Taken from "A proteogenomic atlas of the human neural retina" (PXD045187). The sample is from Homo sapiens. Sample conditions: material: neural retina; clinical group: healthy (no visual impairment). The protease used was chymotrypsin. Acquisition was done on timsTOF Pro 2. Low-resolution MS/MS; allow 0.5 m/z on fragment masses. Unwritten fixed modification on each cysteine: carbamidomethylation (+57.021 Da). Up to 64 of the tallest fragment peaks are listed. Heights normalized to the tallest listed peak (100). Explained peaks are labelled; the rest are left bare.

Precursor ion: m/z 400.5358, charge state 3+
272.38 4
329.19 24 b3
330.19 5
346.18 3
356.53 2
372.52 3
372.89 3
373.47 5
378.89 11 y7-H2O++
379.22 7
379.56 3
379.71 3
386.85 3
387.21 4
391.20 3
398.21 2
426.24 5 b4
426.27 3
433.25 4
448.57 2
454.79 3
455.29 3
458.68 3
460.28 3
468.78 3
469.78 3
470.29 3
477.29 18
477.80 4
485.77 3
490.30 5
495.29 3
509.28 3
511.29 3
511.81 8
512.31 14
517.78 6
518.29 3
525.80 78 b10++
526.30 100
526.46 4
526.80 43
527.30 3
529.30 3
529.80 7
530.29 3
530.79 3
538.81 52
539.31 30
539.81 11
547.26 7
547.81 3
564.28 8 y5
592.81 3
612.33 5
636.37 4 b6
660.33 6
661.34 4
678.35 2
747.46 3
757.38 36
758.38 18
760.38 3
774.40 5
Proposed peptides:
1. RDGPPLRGSNM: high
PTMs: none
Elemental formula: C48H82N18O16S
Theoretical neutral mass: 1198.5877 Da
Error: -1.8 ppm
Matched intensity: 21%
Bond coverage: 4 of 10
Species: Homo sapiens
Order not fixed by the main ion series: R1-G3, P5-L6, R7-N10